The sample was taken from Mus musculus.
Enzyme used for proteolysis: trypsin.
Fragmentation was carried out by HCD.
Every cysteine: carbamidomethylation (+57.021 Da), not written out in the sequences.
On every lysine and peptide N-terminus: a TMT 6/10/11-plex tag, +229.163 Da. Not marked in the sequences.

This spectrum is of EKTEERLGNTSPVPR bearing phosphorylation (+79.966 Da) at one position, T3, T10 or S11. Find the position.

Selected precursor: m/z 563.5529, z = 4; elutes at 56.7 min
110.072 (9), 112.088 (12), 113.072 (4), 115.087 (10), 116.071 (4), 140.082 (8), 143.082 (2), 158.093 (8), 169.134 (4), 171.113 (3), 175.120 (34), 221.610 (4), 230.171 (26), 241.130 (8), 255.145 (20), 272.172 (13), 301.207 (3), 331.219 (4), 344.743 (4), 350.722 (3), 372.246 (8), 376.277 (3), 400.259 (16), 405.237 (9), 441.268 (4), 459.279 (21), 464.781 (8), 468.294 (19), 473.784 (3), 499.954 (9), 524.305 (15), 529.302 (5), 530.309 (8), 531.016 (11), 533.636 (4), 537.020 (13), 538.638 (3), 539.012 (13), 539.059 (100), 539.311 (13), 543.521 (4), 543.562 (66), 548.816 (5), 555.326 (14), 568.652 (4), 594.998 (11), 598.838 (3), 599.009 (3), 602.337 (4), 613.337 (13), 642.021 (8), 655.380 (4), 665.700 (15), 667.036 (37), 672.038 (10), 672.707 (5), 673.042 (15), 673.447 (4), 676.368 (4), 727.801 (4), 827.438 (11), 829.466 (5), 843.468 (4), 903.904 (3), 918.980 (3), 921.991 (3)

y10++ at 548.816, y11++ at 613.337 and y8+ at 827.438: consistent with T3, not with T10. There is a fit between y5+ at 555.326, y11++ at 613.337 and y8+ at 827.438 and T3, and none between y5+ at 555.326, y11++ at 613.337 and y8+ at 827.438 and S11. The site is T3, that is, EKT[Phospho]EERLGNTSPVPR.

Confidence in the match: high
Ions assigned:
539.059 parent-H3PO4++++
175.120 y1+
230.171 whole tag
255.145 y2-NH3+
468.294 y4+
400.259 b3-H3PO4++
555.326 y5+
272.172 y2+
539.311 parent-H3PO4++++ M+1
613.337 y11++
112.088 imm(R-NH3)
827.438 y8+
158.093 y1-NH3+
464.781 b4-H3PO4++
548.816 y10++
529.302 b5-H3PO4++
843.468 b11-H3PO4++
331.219 a1+